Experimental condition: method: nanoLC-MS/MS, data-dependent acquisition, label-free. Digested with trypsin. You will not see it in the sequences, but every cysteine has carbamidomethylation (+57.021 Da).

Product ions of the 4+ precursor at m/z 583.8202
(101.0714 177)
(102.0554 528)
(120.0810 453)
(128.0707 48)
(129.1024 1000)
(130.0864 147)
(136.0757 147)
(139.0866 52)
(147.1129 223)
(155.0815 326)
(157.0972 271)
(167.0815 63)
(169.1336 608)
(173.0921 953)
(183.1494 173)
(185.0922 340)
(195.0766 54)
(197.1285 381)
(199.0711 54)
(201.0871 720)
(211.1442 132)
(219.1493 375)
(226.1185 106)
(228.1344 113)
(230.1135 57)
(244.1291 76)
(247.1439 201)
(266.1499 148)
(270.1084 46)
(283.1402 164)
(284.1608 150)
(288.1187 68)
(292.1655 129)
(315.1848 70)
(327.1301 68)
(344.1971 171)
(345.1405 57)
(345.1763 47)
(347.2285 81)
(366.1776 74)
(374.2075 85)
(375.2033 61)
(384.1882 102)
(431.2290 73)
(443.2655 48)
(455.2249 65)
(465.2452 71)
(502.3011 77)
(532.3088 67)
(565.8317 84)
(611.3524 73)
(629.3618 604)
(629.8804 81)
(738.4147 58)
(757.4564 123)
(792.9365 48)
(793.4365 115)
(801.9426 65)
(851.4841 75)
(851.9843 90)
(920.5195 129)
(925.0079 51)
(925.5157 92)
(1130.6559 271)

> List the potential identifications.
AESPVFVQTDKPIYKPGQTVK (99%)

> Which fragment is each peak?
101.0714 → immonium Q
102.0554 → immonium E
120.0810 → immonium F
129.1024 → y1-H2O
130.0864 → y1-NH3
136.0757 → immonium Y
147.1129 → y1
155.0815 → int. PG
157.0972 → int. SP-CO
167.0815 → int. SP-H2O
169.1336 → int. PV-CO
173.0921 → a2
183.1494 → int. PI-CO
185.0922 → int. SP
197.1285 → int. PV
201.0871 → b2
211.1442 → int. PI
219.1493 → int. VF-CO
228.1344 → int. VQ
230.1135 → int. QT
244.1291 → int. DK
247.1439 → int. VF
266.1499 → int. SPV-H2O
270.1084 → b3-H2O
283.1402 → int. PGQ
284.1608 → int. SPV
288.1187 → b3
292.1655 → int. YK
315.1848 → y6²⁺
327.1301 → int. QTD-H2O
344.1971 → int. PVF
345.1405 → int. QTD
345.1763 → int. TDK
347.2285 → y3
374.2075 → int. PIY
375.2033 → int. FVQ
384.1882 → int. PGQT
431.2290 → int. SPVF
443.2655 → int. PVFV
502.3011 → int. KPIY
532.3088 → y5
565.8317 → y10²⁺
611.3524 → y6-H2O
629.3618 → y6
629.8804 → y11²⁺
757.4564 → y7
792.9365 → y14-H2O²⁺
793.4365 → y14-NH3²⁺
801.9426 → y14²⁺
851.4841 → y15²⁺
851.9843 → y15²⁺ M+1
920.5195 → y8
925.0079 → y16²⁺
925.5157 → y16²⁺ M+1
1130.6559 → y10

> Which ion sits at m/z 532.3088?
The m/z 532.3088 peak is y5, meaning the last 5 residues (GQTVK), charge 1+.

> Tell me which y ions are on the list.
y1, y3, y5, y6, y7, y8, y10, y11, y14, y15 and y16.

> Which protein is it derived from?
Alpha-1-macroglobulin (A1m, Q63041), residues 123 to 143 (not unique: other genes encoding it, 1).